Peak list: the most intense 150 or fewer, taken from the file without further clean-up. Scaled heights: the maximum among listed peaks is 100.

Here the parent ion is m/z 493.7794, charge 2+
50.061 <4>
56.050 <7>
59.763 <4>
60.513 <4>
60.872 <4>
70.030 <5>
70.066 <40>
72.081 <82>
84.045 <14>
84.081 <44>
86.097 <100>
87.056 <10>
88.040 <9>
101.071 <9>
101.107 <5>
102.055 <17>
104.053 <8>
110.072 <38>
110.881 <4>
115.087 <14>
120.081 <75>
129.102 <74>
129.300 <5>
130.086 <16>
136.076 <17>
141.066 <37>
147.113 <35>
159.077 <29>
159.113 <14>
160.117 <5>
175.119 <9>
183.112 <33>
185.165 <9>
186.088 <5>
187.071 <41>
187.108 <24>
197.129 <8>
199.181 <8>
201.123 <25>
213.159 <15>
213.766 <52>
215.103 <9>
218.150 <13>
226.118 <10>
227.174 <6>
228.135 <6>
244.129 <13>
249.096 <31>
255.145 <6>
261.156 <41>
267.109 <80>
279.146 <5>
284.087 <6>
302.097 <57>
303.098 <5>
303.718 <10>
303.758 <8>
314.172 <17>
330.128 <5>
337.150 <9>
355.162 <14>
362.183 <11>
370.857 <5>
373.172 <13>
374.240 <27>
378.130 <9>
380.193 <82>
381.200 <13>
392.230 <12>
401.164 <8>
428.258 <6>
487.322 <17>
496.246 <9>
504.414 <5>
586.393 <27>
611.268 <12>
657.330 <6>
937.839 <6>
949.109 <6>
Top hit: ADDVVIINK 0.99
Modifications: none
Explained intensity: 44%
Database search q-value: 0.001
Organism: Fructobacillus tropaeoli
Precursor neutral mass: 985.544 Da
Order not shown by the fragments: A1-D2
Matched peaks:
y1 147.113
y2 261.156
y3 374.240
y4 487.322
y5 586.393
b2 187.071
b3 302.097
b4 401.164
y1-H2O 129.102
y1-NH3 130.086
y2-NH3 244.129
y7-NH3++ 392.230
b3-H2O 284.087
a2 159.077
a4 373.172
internal DVV 314.172
internal DDV 330.128
V immonium 72.081
K-NH3 immonium 84.081
L/I immonium 86.097
N immonium 87.056
D immonium 88.040
K immonium 101.107
b3 isotope 303.098

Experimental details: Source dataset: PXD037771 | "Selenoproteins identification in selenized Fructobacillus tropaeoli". This one is from Fructobacillus tropaeoli. The sample: strain: CRL 2034; material: cell-free extract; medium: MRSf; time: 24 h growth; extract: size-exclusion chromatography selenium peak fraction, trypsin digest. Cleavage enzyme: trypsin. Mass spectrometer: Q Exactive HF. Fragmentation method: HCD.